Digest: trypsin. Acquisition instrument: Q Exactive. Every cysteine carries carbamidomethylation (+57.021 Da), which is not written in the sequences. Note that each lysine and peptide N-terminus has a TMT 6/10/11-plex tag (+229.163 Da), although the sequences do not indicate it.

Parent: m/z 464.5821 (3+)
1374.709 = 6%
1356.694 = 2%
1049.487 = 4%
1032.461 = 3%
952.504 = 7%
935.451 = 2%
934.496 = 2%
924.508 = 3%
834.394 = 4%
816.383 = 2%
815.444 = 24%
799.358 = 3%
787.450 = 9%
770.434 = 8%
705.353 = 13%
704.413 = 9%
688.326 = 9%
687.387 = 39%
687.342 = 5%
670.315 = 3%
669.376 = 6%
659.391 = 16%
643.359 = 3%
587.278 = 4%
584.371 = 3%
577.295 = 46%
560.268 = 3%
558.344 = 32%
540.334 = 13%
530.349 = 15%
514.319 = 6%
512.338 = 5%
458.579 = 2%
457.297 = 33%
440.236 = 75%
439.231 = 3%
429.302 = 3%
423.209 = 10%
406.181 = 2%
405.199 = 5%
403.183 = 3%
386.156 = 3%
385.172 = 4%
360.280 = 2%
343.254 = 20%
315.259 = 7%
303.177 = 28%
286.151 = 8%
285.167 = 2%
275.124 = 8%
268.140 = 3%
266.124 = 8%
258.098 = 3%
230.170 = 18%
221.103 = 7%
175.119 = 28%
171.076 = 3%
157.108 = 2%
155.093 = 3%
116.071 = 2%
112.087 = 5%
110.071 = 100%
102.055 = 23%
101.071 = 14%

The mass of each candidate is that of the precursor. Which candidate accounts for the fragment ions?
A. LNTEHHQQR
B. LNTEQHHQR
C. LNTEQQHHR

LNTEQHHQR, choice B. b and y ions matched in the spectrum: 10 for A, 14 for B and 11 for C.

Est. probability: 99%
Labelled peaks: imm Q = 101.07; imm E = 102.06; imm H = 110.07; imm R-NH3 = 112.09; y1-H2O = 157.11; y1 = 175.12; tag ion = 230.17; int QH = 266.12; int HH = 275.12; y2-H2O = 285.17; y2-NH3 = 286.15; y2 = 303.18; a1 = 315.26; b1 = 343.25; int QHH = 403.18; y3-NH3 = 423.21; a2 = 429.30; y3 = 440.24; b2 = 457.30; parent-H2O+++ = 458.58; a3 = 530.35; b3-H2O = 540.33; b3 = 558.34; y4-NH3 = 560.27; y4 = 577.30; a4 = 659.39; b4-H2O = 669.38; b4 = 687.39; y5-NH3 = 688.33; y5 = 705.35; a5 = 787.45; b5 = 815.44; y6-H2O = 816.38; y6 = 834.39; a6 = 924.51; b6-H2O = 934.50; y7 = 935.45; b6 = 952.50; y8-NH3 = 1032.46; y8 = 1049.49